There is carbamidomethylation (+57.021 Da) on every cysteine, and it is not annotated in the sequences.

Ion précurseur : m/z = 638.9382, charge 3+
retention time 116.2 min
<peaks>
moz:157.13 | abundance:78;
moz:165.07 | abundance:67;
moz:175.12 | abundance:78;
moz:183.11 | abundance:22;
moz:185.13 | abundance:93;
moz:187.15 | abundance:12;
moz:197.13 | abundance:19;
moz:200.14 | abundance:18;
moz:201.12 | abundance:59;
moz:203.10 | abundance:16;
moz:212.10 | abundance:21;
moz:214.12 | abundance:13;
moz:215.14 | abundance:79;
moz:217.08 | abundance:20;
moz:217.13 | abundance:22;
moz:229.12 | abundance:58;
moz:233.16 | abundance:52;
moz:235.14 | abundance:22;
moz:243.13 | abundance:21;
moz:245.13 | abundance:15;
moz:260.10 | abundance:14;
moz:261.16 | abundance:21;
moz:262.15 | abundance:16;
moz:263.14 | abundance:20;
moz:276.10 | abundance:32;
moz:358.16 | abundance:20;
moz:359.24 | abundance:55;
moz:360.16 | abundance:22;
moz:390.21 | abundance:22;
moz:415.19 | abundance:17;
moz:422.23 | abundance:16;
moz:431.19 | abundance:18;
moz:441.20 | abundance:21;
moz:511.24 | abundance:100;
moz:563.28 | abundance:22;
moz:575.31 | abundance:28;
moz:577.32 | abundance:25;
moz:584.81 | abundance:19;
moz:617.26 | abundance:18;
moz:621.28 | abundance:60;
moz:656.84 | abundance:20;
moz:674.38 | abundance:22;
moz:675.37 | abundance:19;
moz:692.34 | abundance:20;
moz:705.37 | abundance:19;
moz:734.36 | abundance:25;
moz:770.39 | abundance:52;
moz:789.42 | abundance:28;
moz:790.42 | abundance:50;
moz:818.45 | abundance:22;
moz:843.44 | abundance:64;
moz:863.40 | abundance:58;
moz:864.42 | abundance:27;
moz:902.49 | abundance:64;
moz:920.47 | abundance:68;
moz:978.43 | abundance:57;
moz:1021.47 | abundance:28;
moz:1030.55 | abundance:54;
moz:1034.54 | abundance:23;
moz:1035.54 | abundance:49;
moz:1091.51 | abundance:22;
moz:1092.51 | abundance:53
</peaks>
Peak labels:
| m/z | ion |
|---|---|
| 201.12 | a2 |
| 229.12 | b2 |
| 415.19 | b4 |
| 617.26 | b6 |
| 692.34 | y6 |
Candidate peptides:
1. LDADMAPFDSCAQQSMK | high, 90%
PTMs: only the fixed ones
Chemical formula: C78H123N21O29S3
Calculated monoisotopic mass: 1913.7958 Da
Share of listed intensity explained: 8%
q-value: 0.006
From protein: Probable sugar-binding periplasmic protein (PA3190, Q9HZ48)
Species: Pseudomonas aeruginosa
Order not shown by the fragments: L1-D2, A3-D4, M5-A6, P7-C11, A12-K17
Probable second peptide in the scan: ALLDELCAQSR (2+), giving y1 175.12, b2 185.13, y2 262.15, y3 390.21, y5 621.28, y6 734.36, y7 863.40, y8 978.43, y9 1091.51

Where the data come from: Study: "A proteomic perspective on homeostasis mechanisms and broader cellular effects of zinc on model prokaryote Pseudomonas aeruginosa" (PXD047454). Sample from Pseudomonas aeruginosa PAO1. Proteins were proteolysed with trypsin. The experiment used Q Exactive as its mass spectrometer.